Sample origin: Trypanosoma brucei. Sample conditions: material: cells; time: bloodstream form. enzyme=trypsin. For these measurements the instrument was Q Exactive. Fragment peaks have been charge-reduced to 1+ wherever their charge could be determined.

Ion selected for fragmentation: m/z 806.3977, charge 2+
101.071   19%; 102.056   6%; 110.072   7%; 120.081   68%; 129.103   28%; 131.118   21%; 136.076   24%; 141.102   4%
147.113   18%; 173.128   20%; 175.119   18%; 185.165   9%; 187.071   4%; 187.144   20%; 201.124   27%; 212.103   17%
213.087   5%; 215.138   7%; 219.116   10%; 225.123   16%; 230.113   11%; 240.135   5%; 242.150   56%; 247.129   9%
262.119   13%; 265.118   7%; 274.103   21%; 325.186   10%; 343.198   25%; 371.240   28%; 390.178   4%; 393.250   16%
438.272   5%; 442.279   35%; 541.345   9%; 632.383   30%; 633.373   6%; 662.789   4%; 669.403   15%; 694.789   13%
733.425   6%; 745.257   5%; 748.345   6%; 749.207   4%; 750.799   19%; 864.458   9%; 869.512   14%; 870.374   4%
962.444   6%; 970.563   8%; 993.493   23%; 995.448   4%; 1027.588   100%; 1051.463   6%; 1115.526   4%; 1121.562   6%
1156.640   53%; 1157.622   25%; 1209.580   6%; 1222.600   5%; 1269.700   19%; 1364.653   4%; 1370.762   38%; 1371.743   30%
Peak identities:
Q immonium	101.071
E immonium	102.056
F immonium	120.081
y1-18	129.103
y1	147.113
b2	262.119
b3	390.178
y3	393.250
y6	632.383
y7	733.425
y8	864.458
y9	993.493
y10	1121.562
y11	1222.600
Putative peptide: FNQTQEMTPAAFVK
How sure: very strong
Elemental formula: C72H110N18O22S | Calculated monoisotopic mass: 1610.7763 Da | Precursor mass error: +2.8 ppm | Share of listed intensity explained: 23% | Backbone bonds with an ion: 9 of 13 | Protein match: V-type proton ATPase subunit C (Tb10.61.2840, Q388J5) | Residues: 95-108 | Protein's organism: Trypanosoma brucei | Measured neutral mass: 1610.781 Da